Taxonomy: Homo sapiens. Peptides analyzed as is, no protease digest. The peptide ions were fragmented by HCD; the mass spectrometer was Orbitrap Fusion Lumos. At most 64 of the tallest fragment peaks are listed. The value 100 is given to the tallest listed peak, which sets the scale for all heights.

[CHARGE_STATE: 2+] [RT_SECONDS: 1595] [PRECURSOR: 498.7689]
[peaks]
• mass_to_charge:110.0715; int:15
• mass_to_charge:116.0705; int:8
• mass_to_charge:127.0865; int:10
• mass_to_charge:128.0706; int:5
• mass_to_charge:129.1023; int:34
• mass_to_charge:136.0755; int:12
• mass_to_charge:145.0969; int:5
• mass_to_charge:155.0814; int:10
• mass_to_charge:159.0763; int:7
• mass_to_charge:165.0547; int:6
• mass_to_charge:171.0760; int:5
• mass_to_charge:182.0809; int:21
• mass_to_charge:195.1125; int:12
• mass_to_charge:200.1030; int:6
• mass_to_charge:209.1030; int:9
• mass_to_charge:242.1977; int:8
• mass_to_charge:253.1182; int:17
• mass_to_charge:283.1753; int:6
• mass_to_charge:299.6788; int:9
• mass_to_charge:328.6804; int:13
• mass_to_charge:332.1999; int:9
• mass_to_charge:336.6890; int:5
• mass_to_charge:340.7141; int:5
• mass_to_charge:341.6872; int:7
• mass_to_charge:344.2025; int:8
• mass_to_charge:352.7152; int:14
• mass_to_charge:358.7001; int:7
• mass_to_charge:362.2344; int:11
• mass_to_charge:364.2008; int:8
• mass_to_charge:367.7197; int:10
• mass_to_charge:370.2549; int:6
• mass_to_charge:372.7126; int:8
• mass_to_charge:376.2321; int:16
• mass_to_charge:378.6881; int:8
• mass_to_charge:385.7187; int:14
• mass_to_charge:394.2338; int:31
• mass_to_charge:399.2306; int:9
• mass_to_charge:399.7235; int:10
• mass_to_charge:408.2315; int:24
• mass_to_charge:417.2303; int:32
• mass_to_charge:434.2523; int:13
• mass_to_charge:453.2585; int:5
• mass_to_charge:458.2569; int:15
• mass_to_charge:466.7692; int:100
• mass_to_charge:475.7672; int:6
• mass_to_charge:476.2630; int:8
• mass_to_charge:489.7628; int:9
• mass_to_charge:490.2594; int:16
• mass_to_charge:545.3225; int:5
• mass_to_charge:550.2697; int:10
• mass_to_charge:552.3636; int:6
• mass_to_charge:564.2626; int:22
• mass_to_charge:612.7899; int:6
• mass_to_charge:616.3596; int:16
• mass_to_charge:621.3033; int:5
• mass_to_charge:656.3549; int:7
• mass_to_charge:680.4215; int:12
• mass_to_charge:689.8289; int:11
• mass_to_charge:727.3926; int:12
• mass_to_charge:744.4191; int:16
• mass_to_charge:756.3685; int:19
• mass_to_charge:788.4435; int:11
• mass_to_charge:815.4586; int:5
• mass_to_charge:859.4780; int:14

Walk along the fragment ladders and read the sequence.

At charge 2+, a precursor m/z of 498.7689 gives a neutral mass of 995.523 Da.

With a proton (1.007) as the starting point, the b ladder from the N-terminus reads:
b 417.2303: +416.2230 = a gap of unknown composition
b 545.3225: +128.0922 = K
b 616.3596: +71.0371 = A
b 744.4191: +128.0595 = Q
b 815.4586: +71.0395 = A
Beyond the last b ion, up to the whole peptide (MH+, less water): 163.06 = Y

These singly charged ions give only part of the sequence: (416.2230 Da)KAQAY.

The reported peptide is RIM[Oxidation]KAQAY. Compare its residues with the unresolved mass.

RIM[Oxidation] weighs 416.221, for the gap of 416.2230.
Its calculated mass is 995.522 Da, and the precursor gives 995.523.

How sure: 0.99
Peak labels: 182.08 = y1+; 253.12 = y2+; 417.23 = b3+; 545.32 = b4+; 616.36 = b5+; 744.42 = b6+; 372.71 = b6++; 815.46 = b7+; 408.23 = b7++; 552.36 = b5-CH4SO+; 299.68 = b5-H2O++; 680.42 = b6-CH4SO+; 727.39 = b6-NH3+; 364.20 = b6-NH3++; 399.23 = b7-H2O++; 242.20 = a2+; 466.77 = precursor-CH4SO++; 489.76 = precursor-H2O++; 490.26 = precursor-NH3++; 136.08 = immonium Y